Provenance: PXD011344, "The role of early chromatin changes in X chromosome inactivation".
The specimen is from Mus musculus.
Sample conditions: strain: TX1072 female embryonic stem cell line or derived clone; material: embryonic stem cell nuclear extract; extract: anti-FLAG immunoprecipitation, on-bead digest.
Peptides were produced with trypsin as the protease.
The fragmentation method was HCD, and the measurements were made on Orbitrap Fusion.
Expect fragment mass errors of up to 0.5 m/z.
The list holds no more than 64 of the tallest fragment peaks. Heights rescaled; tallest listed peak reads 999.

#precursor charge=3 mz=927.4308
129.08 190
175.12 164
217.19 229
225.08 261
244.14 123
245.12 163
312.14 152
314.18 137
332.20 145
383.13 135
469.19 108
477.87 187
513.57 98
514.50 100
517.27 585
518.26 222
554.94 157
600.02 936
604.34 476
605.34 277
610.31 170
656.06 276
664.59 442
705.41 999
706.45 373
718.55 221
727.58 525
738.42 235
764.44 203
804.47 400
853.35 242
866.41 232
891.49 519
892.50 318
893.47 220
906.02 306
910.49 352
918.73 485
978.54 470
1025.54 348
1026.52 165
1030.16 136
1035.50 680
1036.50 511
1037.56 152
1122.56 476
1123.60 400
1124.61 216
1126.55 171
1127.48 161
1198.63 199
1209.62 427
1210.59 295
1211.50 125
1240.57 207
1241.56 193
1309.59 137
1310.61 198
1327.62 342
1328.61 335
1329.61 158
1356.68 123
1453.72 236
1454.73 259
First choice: SHSAGGLQDTATNSPFSSGSSVTSPSGTR
ID confidence: almost certain, 99%
Chemical formula: C112H178N36O47; Calculated monoisotopic mass: 2779.2645 Da; Intensity explained: 69%; Protein's organism: Mus musculus; Observed mass: 2779.271 Da
Interpreted peaks: 175.12 y1; 225.08 b2; 312.14 b3; 383.13 b4; 477.87 b10++; 513.57 b11++; 517.27 y5; 518.26 y5 M+1; 604.34 y6; 610.31 b7; 664.59 b14++; 705.41 y7; 706.45 y7 M+1; 718.55 y15-H2O++; 727.58 y15++; 738.42 b8; 804.47 y8; 853.35 b9; 891.49 y9; 892.50 y9 M+1; 978.54 y10; 1025.54 b11; 1026.52 b11 M+1; 1035.50 y11; 1036.50 y11 M+1; 1122.56 y12; 1123.60 y12 M+1; 1126.55 b12; 1209.62 y13; 1210.59 y13 M+1; 1240.57 b13; 1241.56 b13 M+1; 1309.59 b14-H2O; 1310.61 b14-NH3; 1327.62 b14; 1328.61 b14 M+1; 1356.68 y14; 1453.72 y15; 1454.73 y15 M+1